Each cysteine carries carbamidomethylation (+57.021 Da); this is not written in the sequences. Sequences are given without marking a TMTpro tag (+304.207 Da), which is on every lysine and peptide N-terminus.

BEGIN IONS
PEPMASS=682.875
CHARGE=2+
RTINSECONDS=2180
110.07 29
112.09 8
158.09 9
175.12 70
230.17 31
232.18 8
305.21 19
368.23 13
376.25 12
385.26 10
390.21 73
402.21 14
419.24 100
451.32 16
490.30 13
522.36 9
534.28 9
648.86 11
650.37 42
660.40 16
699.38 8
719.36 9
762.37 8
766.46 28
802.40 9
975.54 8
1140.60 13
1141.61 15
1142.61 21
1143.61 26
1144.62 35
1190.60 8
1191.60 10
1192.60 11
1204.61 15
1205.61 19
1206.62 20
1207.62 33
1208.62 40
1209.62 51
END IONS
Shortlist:
* ANLGLSDSQR (firm)
Mods: only the fixed ones; Formula: C50[13C]7H98N16[15N]2O20; Calculated mass: 1363.7380 Da; Cleavages seen: 6 of 9; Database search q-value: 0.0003; Order not fixed by the main ion series: L5-D7, S8-Q9
Peaks accounted for: 175.12 is y1, 390.21 is y3, 762.37 is y7, 376.25 is b1, 490.30 is b2, 660.40 is b4, 975.54 is b7, 158.09 is y1-NH3, 112.09 is imm R-NH3, 305.21 is intact tag

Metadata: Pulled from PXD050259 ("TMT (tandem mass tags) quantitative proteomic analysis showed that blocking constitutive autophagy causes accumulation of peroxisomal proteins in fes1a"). Species sampled: Arabidopsis thaliana. The study asks how autophagy contributes to acquired thermotolerance in Arabidopsis lacking the HSP70 co-chaperone FES1a. atg7 and atg7 fes1a seedlings were heat-acclimated, exposed to lethal heat stress and allowed to recover for 24 h, with unstressed seedlings as controls, in three biological replicates. Proteomes were compared by TMT quantitative proteomics. Conditions of this sample: material: seedlings; medium: MS solid medium. Proteins were digested with trypsin. For these measurements the instrument was Q Exactive HF and fragmentation was done by HCD.